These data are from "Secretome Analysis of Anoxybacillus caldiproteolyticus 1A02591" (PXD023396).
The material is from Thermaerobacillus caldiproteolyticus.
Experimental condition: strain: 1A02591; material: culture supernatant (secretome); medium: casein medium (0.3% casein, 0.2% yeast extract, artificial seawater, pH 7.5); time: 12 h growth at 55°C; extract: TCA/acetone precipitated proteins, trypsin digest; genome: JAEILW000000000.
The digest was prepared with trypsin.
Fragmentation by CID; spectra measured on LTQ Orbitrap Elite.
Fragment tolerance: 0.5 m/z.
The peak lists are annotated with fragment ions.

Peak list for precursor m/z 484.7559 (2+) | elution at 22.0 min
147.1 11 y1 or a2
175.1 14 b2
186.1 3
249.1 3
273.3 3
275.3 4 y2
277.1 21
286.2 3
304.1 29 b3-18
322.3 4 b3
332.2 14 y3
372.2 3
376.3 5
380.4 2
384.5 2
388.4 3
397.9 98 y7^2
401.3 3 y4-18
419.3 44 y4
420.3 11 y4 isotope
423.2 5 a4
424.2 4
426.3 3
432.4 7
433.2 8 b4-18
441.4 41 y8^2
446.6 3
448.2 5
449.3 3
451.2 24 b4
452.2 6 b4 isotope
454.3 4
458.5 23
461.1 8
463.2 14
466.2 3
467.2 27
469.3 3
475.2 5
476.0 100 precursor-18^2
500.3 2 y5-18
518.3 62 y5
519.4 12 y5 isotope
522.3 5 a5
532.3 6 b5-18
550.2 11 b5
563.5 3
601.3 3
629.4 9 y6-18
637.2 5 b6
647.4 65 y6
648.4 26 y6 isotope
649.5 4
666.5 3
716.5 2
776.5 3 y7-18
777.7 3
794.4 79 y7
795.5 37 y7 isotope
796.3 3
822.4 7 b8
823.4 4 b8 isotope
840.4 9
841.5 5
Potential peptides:
  SSFEVSGKK - confident, 99%
Modified residues: none | Chemical formula: C42H69N11O15 | Monoisotopic mass: 967.4975 Da | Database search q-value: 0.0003 | Source protein: Aconitate hydratase (HNR31_003237, A0A7V9Z9G2) | Location: 11-19 | Species: Thermaerobacillus caldiproteolyticus | Measured neutral mass: 967.497 Da